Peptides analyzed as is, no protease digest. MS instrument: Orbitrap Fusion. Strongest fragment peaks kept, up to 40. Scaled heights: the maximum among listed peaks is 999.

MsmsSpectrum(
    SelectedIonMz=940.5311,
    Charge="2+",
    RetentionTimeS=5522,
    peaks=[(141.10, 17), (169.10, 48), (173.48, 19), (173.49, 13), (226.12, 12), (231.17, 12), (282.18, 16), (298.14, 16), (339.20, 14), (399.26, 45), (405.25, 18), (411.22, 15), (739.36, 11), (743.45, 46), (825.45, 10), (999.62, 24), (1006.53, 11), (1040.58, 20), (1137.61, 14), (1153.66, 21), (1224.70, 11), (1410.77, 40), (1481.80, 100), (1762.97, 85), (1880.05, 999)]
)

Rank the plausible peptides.
KLYPQLPAEIAGEAPALV (99%)

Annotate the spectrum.
y2	231.17
int LPA	282.18
int PAE	298.14
int PQL	339.20
y4	399.26
b3	405.25
int LPAE	411.22
b6	743.45
b16²⁺	825.45
b9	1040.58
y12	1137.61
b10	1153.66
b11	1224.70
b13	1410.77
b14	1481.80
b17	1762.97
p	1880.05

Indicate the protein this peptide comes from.
Ectopic P granules protein 5 homolog (EPG5, Q9HCE0), residues 214 to 231.

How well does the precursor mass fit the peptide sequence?
The error is +1.1 ppm, given a calculated m/z of 940.5300.

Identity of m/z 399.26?
m/z 399.26 = y4; the last 4 residues (PALV), charge 1+.